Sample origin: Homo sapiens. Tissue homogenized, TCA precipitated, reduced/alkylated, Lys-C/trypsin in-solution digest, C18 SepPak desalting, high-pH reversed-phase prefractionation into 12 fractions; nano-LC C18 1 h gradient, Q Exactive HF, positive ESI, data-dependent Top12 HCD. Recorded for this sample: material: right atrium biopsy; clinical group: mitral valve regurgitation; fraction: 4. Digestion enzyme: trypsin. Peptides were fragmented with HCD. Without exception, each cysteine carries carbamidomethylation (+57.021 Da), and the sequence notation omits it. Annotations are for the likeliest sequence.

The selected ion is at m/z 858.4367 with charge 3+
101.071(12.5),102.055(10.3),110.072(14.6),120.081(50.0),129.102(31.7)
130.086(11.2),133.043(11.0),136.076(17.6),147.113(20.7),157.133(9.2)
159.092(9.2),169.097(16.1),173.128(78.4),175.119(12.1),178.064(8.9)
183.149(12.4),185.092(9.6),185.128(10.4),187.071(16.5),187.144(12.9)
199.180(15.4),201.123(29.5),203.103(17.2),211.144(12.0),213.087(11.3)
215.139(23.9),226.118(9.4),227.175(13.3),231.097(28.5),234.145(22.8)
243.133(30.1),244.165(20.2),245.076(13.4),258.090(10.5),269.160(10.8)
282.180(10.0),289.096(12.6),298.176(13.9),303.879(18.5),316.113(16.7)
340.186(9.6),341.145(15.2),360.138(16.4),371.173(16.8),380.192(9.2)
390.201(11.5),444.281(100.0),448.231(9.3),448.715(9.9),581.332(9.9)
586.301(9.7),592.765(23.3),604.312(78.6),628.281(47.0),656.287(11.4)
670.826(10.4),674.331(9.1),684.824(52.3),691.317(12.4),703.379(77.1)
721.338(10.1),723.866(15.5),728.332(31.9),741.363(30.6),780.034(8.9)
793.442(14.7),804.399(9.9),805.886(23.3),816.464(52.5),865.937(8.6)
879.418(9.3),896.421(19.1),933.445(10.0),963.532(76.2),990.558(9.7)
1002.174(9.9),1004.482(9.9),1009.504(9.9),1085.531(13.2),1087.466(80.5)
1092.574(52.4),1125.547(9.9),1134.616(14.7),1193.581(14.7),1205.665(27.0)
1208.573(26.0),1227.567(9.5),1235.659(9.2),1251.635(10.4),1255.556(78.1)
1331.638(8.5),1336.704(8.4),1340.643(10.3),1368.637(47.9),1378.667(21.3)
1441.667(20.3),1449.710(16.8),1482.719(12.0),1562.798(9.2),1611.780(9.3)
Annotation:
m/z 147.113: y(1) +K
m/z 234.145: y(2) +S
m/z 444.281: y(4) +PL
m/z 604.312: y(5) +C
m/z 703.379: y(6) +V
m/z 816.464: y(7) +L
m/z 963.532: y(8) +F
m/z 1092.574: y(9) +E
m/z 1205.665: y(10) +L
m/z 231.097: b(2) +TE
m/z 360.138: b(3) +E
m/z 1087.466: b(9)
m/z 592.765: b(10)++ +P
m/z 1255.556: b(11) +A
m/z 628.281: b(11)++
m/z 1368.637: b(12) +L
m/z 684.824: b(12)++
m/z 741.363: b(13)++ +L
m/z 805.886: b(14)++ +E
m/z 879.418: b(15)++ +F
m/z 129.102: y(1)-H2O
m/z 130.086: y(1)-NH3
m/z 586.301: y(5)-H2O
m/z 213.087: b(2)-H2O
m/z 203.103: a(2)
m/z 1227.567: a(11)
m/z 1340.643: a(12)
m/z 157.133: internal-AL-CO
m/z 169.097: internal-PA
m/z 173.128: internal-LS-CO
m/z 183.149: internal-PL-CO
m/z 185.128: internal-AL
m/z 199.180: internal-LL-CO
m/z 201.123: internal-LS
m/z 211.144: internal-PL
m/z 215.139: internal-LE-CO
m/z 227.175: internal-LL
m/z 243.133: internal-LE
m/z 258.090: internal-CP
m/z 282.180: internal-PAL
m/z 298.176: internal-PLS
m/z 371.173: internal-CPL
m/z 390.201: internal-LEF
m/z 728.332: internal-PPRDFD
m/z 102.055: imm(E)
m/z 120.081: imm(F)
m/z 133.043: imm(C(cam))
Peptide: TEEPPRDFDPALLEFLVCPLSK [0.99]
Formula: C117H181N27O36S | Theoretical neutral mass: 2572.2883 Da | Mass error: -0.0 ppm | Explained intensity: 69% | Bond coverage: 14 of 21 | From protein: Protein preY, mitochondrial (PYURF, Q96I23) | Species: Homo sapiens | Order not fixed by the main ion series: T1-E2, P4-D9, P19-L20